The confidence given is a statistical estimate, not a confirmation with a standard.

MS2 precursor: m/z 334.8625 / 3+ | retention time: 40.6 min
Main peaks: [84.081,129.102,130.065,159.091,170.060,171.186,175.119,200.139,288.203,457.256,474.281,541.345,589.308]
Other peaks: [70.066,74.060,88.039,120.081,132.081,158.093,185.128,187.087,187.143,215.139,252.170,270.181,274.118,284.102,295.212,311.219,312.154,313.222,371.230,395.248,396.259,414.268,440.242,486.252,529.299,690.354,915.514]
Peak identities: y1 +R 175.119 | y2 +L 288.203 | y3 +W 474.281 | y4 +D 589.308 | y5 +T 690.354 | b2 +AK 200.139 | b3 +L 313.222 | b4 +T 414.268 | b5 +D 529.299 | y1-NH3 158.093 | y3-NH3 457.256 | b3-H2O 295.212 | b4-H2O 396.259 | internal LT-CO 187.143 | internal LT 215.139 | imm T 74.060 | imm K-NH3 84.081 | imm D 88.039 | imm W 159.091
Candidate: AKLTDWLR (near certain)
Elemental formula: C46H75N13O12; Calculated mass: 1001.5658 Da; Precursor mass error: -0.1 ppm; Intensity explained: 63%; Protein: Coatomer subunit zeta (SMACR_05829, A0A8S8ZLV3); Position in protein: 198-205; Taxon: Sordaria macrospora; Measured neutral mass: 1001.566 Da; Order not fixed by the main ion series: A1-K2

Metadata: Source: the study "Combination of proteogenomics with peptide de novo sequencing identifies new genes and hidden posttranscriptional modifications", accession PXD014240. The sample was sourced from Sordaria macrospora. Enzymatic digestion was performed using trypsin.